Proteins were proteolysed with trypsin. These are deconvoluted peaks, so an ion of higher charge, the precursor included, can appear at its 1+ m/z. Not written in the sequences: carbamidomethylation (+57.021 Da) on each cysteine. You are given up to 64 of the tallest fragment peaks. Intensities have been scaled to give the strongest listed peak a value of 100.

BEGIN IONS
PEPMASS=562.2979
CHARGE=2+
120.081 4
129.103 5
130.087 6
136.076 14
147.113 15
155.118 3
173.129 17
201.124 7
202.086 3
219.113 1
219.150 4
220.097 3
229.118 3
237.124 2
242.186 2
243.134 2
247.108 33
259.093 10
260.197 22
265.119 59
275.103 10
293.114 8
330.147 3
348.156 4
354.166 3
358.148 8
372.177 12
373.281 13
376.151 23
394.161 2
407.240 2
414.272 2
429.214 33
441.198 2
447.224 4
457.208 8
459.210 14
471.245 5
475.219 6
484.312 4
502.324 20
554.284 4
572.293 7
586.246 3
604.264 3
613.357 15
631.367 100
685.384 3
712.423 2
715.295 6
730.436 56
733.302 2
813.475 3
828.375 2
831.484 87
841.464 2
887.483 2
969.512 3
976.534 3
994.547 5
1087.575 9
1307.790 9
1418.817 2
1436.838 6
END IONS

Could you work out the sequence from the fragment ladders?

Taking the precursor at m/z 562.2979 with its charge of 2+, we get a neutral mass of 1122.581 Da.

y series | from C-terminus | start H2O + H+ (19.018):
y1 147.113: +128.095 = K
y2 260.197: +113.084 = L/I
y3 373.281: +113.084 = L/I
y4 502.324: +129.043 = E
y5 631.367: +129.043 = E
y6 730.436: +99.069 = V
y7 831.484: +101.048 = T
y8 994.547: +163.063 = Y
From: last y ion; to: whole peptide (MH+); difference: 129.04 = E

b series, N-terminal end first, starting from the mass of a proton (1.007):
b2 293.114: +292.107 = a gap (could be E + Y, in either order)
b3 394.161: +101.047 = T

With a calculated mass of 1122.581 Da, EYTVEEILK is the matched peptide. These steps cannot tell L from I.

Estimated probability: 99%
Marked peaks: y1-H2O = 129.103; y1-NH3 = 130.087; imm. Y = 136.076; y1 = 147.113; int(TV-CO) = 173.129; int(TV) = 201.124; int(VE) = 229.118; y2-H2O = 242.186; int(EI) = 243.134; int(EE) = 259.093; y2 = 260.197; a2 = 265.119; b2-H2O = 275.103; b2 = 293.114; int(EEI-H2O) = 354.166; int(EEI) = 372.177; y3 = 373.281; b3-H2O = 376.151; b3 = 394.161; y7-H2O^2 = 407.240; int(TVEE) = 459.210; int(VEEI) = 471.245; b4-H2O = 475.219; y4-H2O = 484.312; y4 = 502.324; b5-H2O = 604.264; y5-H2O = 613.357; y5 = 631.367; y6-H2O = 712.423; y6 = 730.436; b6-H2O = 733.302; y7-H2O = 813.475; y7 = 831.484; y8-H2O = 976.534; y8 = 994.547